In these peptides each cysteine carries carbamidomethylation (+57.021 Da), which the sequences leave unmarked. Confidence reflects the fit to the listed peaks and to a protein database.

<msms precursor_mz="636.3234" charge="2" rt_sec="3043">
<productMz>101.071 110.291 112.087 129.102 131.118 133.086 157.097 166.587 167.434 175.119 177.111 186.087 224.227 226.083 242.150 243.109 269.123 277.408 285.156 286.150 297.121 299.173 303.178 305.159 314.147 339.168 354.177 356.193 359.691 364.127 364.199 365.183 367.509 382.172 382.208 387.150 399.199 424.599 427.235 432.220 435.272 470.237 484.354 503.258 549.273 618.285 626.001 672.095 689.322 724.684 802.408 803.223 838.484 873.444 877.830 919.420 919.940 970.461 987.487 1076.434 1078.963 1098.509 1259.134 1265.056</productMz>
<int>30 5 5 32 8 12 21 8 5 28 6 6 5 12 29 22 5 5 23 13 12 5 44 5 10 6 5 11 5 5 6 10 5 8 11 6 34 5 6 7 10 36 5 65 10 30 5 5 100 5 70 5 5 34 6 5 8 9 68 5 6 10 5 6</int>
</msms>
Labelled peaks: 175.119 y1 +R | 303.178 y2 +Q | 432.220 y3 +E | 503.258 y4 +A | 618.285 y5 +D | 689.322 y6 +A | 802.408 y7 +I | 873.444 y8 +A | 987.487 y9 +N | 157.097 b1 +(carb)-L | 285.156 b2 +Q | 399.199 b3 +N | 470.237 b4 +A | 286.150 y2-NH3 | 970.461 y9-NH3 | 1098.509 y10-NH3 | 549.273 y10-H2O^2 | 382.172 b3-NH3 | 129.102 a1 | 186.087 int(NA) | 243.109 int(QN) | 299.173 int(NAI) | 314.147 int(QNA) | 387.150 int(ADAE) | 101.071 Imm-Q | 112.087 Imm-R-NH3
Top hit: (carb)-LQNAIADAEQR
Estimated probability: 99%
PTMs: carbamylation on the N-terminus; Formula: C51H86N18O20; Theoretical neutral mass: 1270.6266 Da; Precursor error: +4.5 ppm; Bonds covered: 10 of 10; Species: Homo sapiens; Observed mass: 1270.632 Da; Stretches of unproven order: none

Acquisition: Origin (species): Homo sapiens. Sample conditions: clinical group: histologically normal; time: adult; material: esophagus; extract: basic reversed-phase peptide fractionation; method: basic reversed-phase fractionation, LTQ Orbitrap Velos; fraction: 20. Fragment ions were generated by HCD.